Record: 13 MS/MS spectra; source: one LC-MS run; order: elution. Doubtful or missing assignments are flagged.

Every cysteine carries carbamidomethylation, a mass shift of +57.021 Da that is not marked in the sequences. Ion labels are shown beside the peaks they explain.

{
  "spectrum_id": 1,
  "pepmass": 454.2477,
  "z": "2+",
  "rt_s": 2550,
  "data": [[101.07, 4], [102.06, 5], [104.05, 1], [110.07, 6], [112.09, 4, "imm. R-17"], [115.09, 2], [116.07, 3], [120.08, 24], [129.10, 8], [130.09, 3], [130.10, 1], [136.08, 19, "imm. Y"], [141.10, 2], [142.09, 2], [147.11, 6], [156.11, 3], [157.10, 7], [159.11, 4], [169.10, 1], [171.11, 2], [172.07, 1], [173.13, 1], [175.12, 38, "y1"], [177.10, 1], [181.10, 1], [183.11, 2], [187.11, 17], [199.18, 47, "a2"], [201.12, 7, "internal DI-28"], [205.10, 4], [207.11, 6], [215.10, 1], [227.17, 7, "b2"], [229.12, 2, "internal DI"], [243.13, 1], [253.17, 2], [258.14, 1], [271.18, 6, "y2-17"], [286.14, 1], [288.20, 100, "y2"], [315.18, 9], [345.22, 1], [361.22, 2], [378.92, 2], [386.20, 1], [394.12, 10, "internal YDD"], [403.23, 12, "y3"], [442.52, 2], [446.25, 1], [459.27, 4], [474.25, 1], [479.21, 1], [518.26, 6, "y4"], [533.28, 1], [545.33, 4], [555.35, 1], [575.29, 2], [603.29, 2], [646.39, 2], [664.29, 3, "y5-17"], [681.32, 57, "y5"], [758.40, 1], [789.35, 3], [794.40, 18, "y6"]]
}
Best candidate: IIYDDIR (98%)
Calculated monoisotopic mass: 906.4811 Da
Matched intensity: 67%

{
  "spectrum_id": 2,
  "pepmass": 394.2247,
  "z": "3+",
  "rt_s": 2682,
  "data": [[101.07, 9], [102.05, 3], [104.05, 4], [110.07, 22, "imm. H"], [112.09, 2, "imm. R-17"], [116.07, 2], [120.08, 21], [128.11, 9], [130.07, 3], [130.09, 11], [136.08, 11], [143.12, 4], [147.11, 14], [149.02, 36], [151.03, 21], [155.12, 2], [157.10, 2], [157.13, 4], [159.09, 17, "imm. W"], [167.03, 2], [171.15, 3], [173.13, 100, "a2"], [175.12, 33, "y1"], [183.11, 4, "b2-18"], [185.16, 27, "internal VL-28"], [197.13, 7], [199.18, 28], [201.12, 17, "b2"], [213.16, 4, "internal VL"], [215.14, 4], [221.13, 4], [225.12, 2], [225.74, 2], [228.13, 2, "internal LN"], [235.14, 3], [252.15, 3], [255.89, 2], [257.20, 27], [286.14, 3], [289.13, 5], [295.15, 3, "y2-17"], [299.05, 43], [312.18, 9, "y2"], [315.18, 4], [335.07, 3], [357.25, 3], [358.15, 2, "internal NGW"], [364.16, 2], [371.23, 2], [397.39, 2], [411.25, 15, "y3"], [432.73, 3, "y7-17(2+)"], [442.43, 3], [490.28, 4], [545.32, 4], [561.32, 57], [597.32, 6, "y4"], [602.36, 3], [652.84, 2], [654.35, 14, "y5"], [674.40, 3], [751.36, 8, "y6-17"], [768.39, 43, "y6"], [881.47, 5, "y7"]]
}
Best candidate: TVVLNGWVHR (99%)
Calculated monoisotopic mass: 1179.6513 Da
Matched intensity: 47%

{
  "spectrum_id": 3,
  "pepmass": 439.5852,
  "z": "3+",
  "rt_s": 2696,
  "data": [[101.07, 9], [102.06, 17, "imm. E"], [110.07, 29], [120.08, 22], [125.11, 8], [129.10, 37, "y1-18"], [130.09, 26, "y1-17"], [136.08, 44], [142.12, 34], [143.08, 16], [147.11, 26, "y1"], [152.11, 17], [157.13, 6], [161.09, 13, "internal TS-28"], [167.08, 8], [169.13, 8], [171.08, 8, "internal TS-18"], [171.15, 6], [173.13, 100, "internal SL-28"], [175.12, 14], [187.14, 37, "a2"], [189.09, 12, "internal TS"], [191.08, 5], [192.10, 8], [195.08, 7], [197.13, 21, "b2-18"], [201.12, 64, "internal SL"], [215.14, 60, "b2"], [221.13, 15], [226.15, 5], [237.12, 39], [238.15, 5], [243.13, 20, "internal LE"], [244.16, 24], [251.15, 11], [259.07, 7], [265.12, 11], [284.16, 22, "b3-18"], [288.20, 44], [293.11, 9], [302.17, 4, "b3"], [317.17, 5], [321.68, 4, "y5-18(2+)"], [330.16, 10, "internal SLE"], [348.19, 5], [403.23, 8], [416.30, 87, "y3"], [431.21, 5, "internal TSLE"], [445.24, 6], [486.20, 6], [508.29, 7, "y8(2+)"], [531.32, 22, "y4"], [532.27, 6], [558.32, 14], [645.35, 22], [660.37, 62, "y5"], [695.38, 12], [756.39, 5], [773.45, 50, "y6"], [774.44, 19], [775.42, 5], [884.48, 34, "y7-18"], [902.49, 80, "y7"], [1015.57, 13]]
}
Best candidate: LTSLEIEDLRK (99%)
Calculated monoisotopic mass: 1315.7347 Da
Matched intensity: 61%

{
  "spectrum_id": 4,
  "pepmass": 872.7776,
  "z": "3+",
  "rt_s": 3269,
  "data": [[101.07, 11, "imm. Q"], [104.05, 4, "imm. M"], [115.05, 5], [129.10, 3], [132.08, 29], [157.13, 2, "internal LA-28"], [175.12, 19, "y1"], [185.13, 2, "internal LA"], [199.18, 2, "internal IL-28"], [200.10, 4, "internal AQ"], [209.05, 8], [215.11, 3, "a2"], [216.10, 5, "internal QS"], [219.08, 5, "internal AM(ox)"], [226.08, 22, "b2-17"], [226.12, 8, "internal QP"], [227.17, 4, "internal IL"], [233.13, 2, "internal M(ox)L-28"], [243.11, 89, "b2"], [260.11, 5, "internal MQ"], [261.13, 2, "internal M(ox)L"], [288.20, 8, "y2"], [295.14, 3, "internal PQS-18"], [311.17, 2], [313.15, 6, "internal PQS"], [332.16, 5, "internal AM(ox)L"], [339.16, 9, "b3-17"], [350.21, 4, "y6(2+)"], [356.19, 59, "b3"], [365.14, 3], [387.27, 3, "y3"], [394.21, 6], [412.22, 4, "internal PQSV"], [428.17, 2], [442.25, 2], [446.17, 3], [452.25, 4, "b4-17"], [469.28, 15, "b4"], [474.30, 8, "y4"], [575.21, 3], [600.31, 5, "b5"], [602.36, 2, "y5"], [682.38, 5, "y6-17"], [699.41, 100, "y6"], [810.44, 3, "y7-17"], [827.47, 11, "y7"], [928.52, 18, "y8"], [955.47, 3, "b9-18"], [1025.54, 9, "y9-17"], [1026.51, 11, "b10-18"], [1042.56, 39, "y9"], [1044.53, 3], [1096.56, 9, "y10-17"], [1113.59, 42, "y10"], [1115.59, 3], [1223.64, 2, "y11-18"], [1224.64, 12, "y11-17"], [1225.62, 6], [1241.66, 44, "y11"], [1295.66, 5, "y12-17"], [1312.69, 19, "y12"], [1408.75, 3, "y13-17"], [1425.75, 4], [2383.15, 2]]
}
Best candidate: NQILMQSGTAM(ox)LAQANTQPQSVIR (99%)
Calculated monoisotopic mass: 2615.3160 Da
Matched intensity: 89%

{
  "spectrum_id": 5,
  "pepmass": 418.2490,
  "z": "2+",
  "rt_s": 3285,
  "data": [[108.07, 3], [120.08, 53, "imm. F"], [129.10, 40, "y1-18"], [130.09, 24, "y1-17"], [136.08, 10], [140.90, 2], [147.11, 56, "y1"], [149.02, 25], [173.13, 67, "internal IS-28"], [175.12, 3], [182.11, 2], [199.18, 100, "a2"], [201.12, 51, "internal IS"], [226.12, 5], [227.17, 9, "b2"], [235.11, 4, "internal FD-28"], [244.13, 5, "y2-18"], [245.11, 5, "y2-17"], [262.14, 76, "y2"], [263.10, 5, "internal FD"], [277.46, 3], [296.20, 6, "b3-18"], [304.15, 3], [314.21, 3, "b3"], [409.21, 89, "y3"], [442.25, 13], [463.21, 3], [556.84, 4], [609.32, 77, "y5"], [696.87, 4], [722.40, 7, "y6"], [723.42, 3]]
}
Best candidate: LISIFDK (99%)
Calculated monoisotopic mass: 834.4851 Da
Matched intensity: 89%

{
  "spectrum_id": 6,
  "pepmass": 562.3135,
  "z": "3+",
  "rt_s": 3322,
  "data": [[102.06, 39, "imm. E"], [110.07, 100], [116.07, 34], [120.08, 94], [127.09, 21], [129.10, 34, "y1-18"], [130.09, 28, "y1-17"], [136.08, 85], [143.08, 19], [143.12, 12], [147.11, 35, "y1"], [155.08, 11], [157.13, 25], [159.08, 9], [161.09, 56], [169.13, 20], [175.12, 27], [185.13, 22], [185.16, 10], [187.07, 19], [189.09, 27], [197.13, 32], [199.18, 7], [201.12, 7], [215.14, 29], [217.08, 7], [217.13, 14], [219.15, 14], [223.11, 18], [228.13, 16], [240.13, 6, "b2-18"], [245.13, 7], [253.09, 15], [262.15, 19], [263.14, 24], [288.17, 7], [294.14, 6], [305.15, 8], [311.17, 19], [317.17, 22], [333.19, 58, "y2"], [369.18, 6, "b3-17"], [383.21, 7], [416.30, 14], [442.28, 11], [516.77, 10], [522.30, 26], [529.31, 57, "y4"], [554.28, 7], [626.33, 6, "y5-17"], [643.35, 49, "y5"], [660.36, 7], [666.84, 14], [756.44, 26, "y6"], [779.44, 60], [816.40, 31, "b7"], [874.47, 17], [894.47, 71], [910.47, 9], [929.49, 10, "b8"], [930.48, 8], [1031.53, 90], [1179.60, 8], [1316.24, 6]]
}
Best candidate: KEQLTSELINPVWK (90%)
Calculated monoisotopic mass: 1683.9196 Da
Matched intensity: 24%
Looks chimeric with: TSYGPFHDSGIFISR/3 at m/z 561.94, with y1 175.12, b2 189.09, y2 262.15, y4 522.30, y7 779.44, y8 894.47, y9 1031.53

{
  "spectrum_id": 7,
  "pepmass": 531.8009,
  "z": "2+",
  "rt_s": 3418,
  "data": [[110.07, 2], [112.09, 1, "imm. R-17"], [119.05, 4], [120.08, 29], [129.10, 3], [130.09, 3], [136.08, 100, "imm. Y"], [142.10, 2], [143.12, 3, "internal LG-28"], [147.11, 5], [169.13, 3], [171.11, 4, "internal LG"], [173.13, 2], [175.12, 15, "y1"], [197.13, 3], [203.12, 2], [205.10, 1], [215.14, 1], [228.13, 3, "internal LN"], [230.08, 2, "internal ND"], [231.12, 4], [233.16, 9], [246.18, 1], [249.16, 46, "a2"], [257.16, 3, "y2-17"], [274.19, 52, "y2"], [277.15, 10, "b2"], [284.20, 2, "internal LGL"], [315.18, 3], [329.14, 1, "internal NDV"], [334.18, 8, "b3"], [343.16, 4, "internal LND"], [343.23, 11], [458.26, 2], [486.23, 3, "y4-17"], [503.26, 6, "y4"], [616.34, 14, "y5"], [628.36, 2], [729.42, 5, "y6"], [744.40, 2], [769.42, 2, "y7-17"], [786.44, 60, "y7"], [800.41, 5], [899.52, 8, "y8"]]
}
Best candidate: YLGLLNDVR (99%)
Calculated monoisotopic mass: 1061.5869 Da
Matched intensity: 78%

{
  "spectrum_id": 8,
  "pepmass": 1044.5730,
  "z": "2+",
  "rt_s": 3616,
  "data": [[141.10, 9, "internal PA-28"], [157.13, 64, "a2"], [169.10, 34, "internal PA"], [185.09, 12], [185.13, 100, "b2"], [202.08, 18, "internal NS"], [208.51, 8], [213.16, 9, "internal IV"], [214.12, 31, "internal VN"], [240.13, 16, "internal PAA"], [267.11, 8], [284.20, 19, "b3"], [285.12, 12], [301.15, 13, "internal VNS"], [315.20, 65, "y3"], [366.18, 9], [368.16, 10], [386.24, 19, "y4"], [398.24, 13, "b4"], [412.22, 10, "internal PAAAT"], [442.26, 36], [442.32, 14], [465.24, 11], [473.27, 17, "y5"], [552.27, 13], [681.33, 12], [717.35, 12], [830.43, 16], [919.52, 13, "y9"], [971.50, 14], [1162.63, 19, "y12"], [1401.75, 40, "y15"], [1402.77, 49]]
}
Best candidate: AIVNSTTPAAATASFIVSAPAK (90%)
Calculated monoisotopic mass: 2087.1263 Da
Matched intensity: 68%

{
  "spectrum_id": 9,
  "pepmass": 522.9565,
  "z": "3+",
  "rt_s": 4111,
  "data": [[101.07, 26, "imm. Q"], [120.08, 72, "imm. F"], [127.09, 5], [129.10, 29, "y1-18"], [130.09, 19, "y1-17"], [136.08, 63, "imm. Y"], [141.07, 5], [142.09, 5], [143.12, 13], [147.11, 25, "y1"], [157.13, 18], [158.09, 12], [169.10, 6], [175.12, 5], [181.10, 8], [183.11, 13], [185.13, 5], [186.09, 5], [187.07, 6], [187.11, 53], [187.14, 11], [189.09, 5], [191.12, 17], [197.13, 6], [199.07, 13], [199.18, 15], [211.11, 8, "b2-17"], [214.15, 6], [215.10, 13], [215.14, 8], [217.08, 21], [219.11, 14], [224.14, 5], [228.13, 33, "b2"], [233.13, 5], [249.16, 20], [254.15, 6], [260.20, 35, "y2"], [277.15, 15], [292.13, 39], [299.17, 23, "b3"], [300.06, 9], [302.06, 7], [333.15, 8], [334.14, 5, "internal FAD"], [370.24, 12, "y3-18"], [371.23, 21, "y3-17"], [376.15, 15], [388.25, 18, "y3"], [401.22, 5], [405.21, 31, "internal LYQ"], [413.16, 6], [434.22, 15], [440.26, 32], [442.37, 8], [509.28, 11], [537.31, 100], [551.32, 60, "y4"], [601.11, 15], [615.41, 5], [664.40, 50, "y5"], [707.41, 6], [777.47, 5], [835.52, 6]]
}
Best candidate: LNAFADTGILYQLK (99%)
Calculated monoisotopic mass: 1565.8453 Da
Matched intensity: 46%

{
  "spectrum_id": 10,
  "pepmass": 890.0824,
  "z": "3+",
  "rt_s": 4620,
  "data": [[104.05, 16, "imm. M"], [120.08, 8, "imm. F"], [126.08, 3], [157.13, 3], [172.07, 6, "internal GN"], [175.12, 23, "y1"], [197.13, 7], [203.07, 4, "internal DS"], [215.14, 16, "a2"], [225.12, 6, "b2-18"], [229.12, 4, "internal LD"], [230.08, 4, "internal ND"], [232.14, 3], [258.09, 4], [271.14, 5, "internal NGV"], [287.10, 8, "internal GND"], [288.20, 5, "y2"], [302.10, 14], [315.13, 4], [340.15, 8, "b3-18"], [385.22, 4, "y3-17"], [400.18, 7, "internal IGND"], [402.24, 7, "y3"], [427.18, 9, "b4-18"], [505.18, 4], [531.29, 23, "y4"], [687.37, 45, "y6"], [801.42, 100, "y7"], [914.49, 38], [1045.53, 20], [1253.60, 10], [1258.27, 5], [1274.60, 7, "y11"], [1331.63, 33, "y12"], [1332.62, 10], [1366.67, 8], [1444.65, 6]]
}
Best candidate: ELDSQGFTGMSAIGNDMINGVENIR (90%)
Calculated monoisotopic mass: 2667.2269 Da
Matched intensity: 71%

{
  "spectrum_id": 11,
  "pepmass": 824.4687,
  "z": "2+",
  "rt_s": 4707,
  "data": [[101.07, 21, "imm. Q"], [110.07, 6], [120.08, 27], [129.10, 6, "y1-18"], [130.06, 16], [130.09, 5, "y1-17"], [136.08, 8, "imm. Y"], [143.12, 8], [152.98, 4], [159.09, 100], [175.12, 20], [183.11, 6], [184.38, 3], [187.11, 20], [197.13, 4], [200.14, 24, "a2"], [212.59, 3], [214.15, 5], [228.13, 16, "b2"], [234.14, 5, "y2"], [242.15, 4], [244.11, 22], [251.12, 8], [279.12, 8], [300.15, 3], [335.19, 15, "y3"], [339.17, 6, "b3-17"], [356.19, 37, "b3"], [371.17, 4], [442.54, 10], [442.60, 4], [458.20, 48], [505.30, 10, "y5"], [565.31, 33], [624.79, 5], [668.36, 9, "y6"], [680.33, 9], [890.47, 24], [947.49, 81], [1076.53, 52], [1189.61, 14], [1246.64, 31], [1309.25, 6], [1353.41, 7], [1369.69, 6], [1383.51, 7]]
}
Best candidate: NLQIIEGVLYGITSK (90%)
Calculated monoisotopic mass: 1646.9243 Da
Matched intensity: 21%

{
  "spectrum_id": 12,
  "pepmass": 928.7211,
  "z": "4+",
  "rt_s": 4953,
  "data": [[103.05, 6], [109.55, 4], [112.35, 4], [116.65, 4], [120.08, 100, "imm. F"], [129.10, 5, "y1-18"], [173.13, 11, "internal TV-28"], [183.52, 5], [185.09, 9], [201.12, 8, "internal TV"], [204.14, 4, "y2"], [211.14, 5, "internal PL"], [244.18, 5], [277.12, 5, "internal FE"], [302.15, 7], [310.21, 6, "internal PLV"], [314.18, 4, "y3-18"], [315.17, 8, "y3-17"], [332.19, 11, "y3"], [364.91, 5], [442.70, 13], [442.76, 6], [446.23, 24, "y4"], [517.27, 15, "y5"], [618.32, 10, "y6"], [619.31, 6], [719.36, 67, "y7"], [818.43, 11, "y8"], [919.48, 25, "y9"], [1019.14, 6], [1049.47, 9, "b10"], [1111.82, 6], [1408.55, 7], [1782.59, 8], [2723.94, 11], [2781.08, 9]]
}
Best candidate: VSTTTSQTNEPLVVFELDKEGADIFATVTTANQGK (90%)
Calculated monoisotopic mass: 3710.8527 Da
Matched intensity: 73%

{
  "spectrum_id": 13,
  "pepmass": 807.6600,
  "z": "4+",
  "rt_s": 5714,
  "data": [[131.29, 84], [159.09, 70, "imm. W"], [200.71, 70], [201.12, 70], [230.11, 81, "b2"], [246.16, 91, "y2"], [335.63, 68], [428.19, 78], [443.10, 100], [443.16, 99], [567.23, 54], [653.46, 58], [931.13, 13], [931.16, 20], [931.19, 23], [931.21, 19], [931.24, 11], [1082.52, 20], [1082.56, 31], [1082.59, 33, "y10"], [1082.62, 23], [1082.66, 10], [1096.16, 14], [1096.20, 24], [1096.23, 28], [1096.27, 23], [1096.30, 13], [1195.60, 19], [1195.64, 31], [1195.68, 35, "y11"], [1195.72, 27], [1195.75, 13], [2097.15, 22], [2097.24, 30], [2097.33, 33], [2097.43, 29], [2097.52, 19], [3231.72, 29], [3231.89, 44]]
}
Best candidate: QTGWAMLASNSVQEVMDLAIIAHTATLEAR (60%)

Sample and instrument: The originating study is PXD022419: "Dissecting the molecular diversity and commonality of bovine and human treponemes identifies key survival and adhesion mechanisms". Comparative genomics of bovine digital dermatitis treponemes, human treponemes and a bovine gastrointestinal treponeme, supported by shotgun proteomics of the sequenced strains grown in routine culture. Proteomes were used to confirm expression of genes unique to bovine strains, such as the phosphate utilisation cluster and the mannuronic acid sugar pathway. Experimental condition: material: cell pellet. The peptides come from proteins digested with trypsin. Acquisition instrument: Q Exactive.